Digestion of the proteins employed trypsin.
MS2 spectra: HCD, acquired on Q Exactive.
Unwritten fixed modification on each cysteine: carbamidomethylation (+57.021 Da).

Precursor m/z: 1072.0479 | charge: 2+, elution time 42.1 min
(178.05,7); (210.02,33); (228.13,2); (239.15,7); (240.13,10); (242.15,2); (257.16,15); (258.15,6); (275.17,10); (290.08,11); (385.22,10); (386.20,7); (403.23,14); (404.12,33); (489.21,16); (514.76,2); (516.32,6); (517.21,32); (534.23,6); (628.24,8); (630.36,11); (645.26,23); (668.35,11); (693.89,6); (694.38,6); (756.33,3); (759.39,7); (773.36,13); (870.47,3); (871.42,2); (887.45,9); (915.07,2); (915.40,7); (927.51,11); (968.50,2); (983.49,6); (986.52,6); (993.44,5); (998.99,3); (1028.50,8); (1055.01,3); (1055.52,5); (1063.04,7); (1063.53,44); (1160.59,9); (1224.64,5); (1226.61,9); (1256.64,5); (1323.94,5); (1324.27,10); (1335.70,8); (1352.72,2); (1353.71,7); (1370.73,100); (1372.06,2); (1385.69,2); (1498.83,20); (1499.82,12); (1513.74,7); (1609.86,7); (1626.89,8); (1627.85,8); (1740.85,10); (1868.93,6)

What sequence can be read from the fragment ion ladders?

Precursor record: m/z 1072.0479 | charge 2+ | neutral mass 2142.081 Da.

Stepping through the y ions from the C-terminus, beginning from water plus a proton (19.018):
y2 275.17: +256.15 = possibly K + Q (order not shown)
y3 403.23: +128.06 = Q
y4 516.32: +113.09 = L/I
y5 630.36: +114.04 = N
y6 759.39: +129.03 = E
y7 887.45: +128.06 = Q
y8 986.52: +99.07 = V
y10 1160.59: +174.07 = a mass that would fit S + S
y12 1370.73: +210.14 = possibly L/I + P (order not shown)
y13 1498.83: +128.10 = K
y14 1626.89: +128.06 = Q
Taking the last y ion from MH+ leaves 516.20 = a gap, not read here

Take a proton (1.007) as the start and read the b series from the N-terminus:
b2 290.08: +289.07 = possibly C(+57.02) + E (order not shown)
b3 404.12: +114.04 = N
b4 517.21: +113.09 = L/I
b5 645.26: +128.05 = Q
b6 773.36: +128.10 = K
b8 983.49: +210.13 = possibly L/I + P (order not shown)
b? 1256.64: +273.15 = a gap, not read here
b? 1513.74: +257.10 = possibly A + W, or C(+57.02) + P, or E + Q (order not shown)
b? 1740.85: +227.11 = possibly L/I + N, or Q + V (order not shown)
MH+ minus water minus the last b ion: 384.23 = a gap, not read here

What the steps support is <289.07>NLQK<210.13><174.07>VQENLQ<256.15>; they leave the rest open. L stands for leucine or isoleucine, which have the same mass.

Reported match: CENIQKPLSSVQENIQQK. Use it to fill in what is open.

The gap of 289.07 is C[Carbamidomethyl]E, calculated 289.073.
The gap of 210.13 is PL, calculated 210.137.
The gap of 174.07 is SS, calculated 174.064.
The gap of 256.15 is QK, calculated 256.154.
Its calculated mass is 2142.074 Da, and the precursor gives 2142.081.

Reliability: almost certain
Fragment assignments: {"y2": 275.17, "y3": 403.23, "y4": 516.32, "y5": 630.36, "y6": 759.39, "y7": 887.45, "y8": 986.52, "y10": 1160.59, "y12": 1370.73, "y13": 1498.83, "y14": 1626.89, "y16(2+)": 927.51, "b2": 290.08, "b3": 404.12, "b4": 517.21, "b5": 645.26, "b6": 773.36, "b8": 983.49, "b11": 1256.64, "b13": 1513.74, "b15": 1740.85, "b16": 1868.93, "b17(2+)": 998.99, "y2-H2O": 257.16, "y2-NH3": 258.15, "y3-H2O": 385.22, "y3-NH3": 386.20, "y8-H2O": 968.50, "y12-H2O": 1352.72, "y12-NH3": 1353.71, "y14-NH3": 1609.86, "b5-NH3": 628.24, "b6-NH3": 756.33, "a4": 489.21, "precursor-H2O(2+)": 1063.04, "precursor-NH3(2+)": 1063.53, "internal NI": 228.13, "internal IQ": 242.15}